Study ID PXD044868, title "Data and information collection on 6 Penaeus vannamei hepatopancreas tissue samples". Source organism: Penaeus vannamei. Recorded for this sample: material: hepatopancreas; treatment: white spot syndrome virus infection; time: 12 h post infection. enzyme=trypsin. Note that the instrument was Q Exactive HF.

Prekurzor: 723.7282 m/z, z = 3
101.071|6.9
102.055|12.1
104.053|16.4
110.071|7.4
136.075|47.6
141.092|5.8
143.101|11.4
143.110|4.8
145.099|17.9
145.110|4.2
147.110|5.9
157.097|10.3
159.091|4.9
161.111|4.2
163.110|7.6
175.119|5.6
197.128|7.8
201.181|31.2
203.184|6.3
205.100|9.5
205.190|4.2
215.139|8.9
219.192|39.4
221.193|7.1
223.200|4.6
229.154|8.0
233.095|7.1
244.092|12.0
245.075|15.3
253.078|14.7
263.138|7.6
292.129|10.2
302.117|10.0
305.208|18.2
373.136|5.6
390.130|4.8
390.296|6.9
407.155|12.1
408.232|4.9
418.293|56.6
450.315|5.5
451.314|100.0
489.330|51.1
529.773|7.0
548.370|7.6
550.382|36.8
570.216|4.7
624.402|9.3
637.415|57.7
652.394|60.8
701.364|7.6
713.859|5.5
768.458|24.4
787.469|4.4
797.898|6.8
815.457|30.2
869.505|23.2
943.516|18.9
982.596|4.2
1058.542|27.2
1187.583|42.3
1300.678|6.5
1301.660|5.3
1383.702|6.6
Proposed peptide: [iTRAQ8plex]-LAYYQDELTMSVK[iTRAQ8plex] (confidence 99%)
Modified residues: an iTRAQ 8-plex tag on the N-terminus and an iTRAQ 8-plex tag on K13 | Molecular formula: C84[13C]14H157N21[15N]2O29S | Calculated monoisotopic mass: 2168.1649 Da | Precursor mass error: -1.0 ppm | Intensity explained: 71% | Bonds covered: 12 of 12 | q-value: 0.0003 | Residues the ladder does not order: none
Ions assigned: 101.071 is Imm-Q, 102.055 is Imm-E, 104.053 is Imm-M, 136.075 is Imm-Y, 197.128 is int LT-18, 205.100 is int TM-28, 215.139 is int LT, 233.095 is int TM, 244.092 is int QD, 245.075 is int DE, 292.129 is int YQ, 373.136 is int QDE, 390.296 is a1, 407.155 is int YQD, 418.293 is b1, 451.314 is y1, 489.330 is b2, 550.382 is y2, 570.216 is int YYQD, 624.402 is a3, 637.415 is y3, 652.394 is b3, 768.458 is y4, 815.457 is b4, 869.505 is y5, 943.516 is b5, 982.596 is y6, 1058.542 is b6, 1187.583 is b7, 1300.678 is b8, 1383.702 is b9-18